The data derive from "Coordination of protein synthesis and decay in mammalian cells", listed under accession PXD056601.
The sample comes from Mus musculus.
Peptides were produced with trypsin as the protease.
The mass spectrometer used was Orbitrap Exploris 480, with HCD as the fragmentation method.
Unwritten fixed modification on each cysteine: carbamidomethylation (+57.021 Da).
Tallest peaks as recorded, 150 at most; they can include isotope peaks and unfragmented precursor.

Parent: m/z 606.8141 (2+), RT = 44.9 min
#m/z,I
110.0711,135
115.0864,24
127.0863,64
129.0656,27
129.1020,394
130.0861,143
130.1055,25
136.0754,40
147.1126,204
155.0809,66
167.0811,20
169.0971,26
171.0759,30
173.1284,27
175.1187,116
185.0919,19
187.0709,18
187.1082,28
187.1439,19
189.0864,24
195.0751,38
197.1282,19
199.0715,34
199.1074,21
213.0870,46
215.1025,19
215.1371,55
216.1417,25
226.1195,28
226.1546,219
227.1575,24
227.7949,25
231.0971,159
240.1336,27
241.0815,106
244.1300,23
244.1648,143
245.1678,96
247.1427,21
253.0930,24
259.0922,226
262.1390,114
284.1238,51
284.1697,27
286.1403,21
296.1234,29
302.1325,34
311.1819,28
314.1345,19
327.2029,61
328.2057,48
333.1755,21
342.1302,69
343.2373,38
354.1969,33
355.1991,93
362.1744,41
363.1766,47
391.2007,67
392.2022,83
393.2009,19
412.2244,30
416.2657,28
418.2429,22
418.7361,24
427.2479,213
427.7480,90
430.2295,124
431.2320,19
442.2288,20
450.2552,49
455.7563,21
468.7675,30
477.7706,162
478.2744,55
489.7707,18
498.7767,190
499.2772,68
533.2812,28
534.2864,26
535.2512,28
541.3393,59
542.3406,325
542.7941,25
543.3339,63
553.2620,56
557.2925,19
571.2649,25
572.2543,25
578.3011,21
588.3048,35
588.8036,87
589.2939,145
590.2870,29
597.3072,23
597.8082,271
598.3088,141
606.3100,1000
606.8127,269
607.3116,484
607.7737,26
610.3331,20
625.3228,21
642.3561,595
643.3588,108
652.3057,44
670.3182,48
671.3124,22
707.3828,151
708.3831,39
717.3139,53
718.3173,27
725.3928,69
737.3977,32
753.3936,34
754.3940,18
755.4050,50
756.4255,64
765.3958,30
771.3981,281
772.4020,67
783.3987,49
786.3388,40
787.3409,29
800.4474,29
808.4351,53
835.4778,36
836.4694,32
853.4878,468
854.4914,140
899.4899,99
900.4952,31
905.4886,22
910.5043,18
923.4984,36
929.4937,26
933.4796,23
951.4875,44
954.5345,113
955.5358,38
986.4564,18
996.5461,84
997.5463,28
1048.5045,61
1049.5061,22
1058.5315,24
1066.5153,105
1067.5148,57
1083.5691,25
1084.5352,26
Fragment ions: y1 = 147.1126; y2 = 262.1390; y3 = 333.1755; y4 = 430.2295; y8 = 853.4878; y8^2 = 427.2479; y9 = 954.5345; y9^2 = 477.7706; y10 = 1083.5691; b2 = 259.0922; b6 = 670.3182; b7 = 783.3987; b7^2 = 392.2022; b9 = 951.4875; b10 = 1066.5153; y1-H2O = 129.1020; y1-NH3 = 130.0861; y2-H2O = 244.1300; y8-H2O = 835.4778; y8-H2O^2 = 418.2429; y8-NH3^2 = 418.7361; y9-H2O^2 = 468.7675; b2-H2O = 241.0815; b3-H2O = 342.1302; b6-H2O = 652.3057; b9-H2O = 933.4796; b10-H2O = 1048.5045; a2 = 231.0971; a7 = 755.4050; a9 = 923.4984; parent-H2O^2 = 597.8082; parent^2 = 606.8127; internal-PAD = 284.1238; internal-PGR = 311.1819; y1-H2O M+1 = 130.1055; y8^2 M+1 = 427.7480; y4 M+1 = 431.2320; y9^2 M+1 = 478.2744; parent-H2O^2 M+1 = 598.3088; y8 M+1 = 854.4914; y9 M+1 = 955.5358; b10-H2O M+1 = 1049.5061; b10 M+1 = 1067.5148
Best candidate: EETPGRIPADK
Assignment confidence: almost certain, 99%
Other candidates: none found
Formula: C51H85N15O19
Matched intensity: 38%
Bond coverage: 8 of 10
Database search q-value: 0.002
From protein: Procollagen-lysine,2-oxoglutarate 5-dioxygenase 2 (Plod2, Q9R0B9)
Position in protein: 28-38
Observed mass: 1211.614 Da
Peptide ends: one end was not made by the enzyme